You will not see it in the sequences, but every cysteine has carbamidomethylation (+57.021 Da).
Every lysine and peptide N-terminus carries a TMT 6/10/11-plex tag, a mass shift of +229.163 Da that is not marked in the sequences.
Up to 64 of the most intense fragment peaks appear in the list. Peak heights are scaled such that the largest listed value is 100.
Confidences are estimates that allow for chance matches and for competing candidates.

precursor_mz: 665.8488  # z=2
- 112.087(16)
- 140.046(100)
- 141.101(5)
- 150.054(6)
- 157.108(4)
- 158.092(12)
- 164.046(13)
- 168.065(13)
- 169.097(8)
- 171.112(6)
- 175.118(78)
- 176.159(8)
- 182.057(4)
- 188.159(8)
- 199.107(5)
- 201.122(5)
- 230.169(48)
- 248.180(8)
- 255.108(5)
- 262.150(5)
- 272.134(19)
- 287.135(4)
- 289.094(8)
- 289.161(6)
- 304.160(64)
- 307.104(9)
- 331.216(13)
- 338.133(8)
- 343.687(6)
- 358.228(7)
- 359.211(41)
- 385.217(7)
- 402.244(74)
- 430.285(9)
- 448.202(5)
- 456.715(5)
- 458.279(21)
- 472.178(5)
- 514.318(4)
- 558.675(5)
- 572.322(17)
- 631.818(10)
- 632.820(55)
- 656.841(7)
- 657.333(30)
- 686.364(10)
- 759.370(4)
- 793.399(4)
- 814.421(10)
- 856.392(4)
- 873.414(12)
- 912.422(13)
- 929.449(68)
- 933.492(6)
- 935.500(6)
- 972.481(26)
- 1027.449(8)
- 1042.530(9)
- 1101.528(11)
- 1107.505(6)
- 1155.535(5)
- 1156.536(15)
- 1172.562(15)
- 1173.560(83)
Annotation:
mz,ion
175.118,y1
289.161,y2
402.244,y3
759.370,y6
873.414,y7
972.481,y8
359.211,b1
458.279,b2
572.322,b3
686.364,b4
814.421,b5
929.449,b6
1042.530,b7
157.108,y1-H2O
158.092,y1-NH3
272.134,y2-NH3
385.217,y3-NH3
856.392,y7-NH3
912.422,b6-NH3
331.216,a1
430.285,a2
656.841,parent-H2O 2+
657.333,parent-NH3 2+
472.178,int. NNQD
112.087,imm. R-NH3
230.169,intact tag
Top hit: EVNNQDINR - almost certain, 99%
Elemental formula: C51[13C]4H92N17[15N]O20; Calculated mass: 1329.6840 Da; Intensity explained: 51%; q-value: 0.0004; Neutral mass: 1329.683 Da; Order taken from the database: none

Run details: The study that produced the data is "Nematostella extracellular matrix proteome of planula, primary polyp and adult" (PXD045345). This sample is of Nematostella vectensis origin. The digestion used trypsin. Instrument for these spectra: Q Exactive.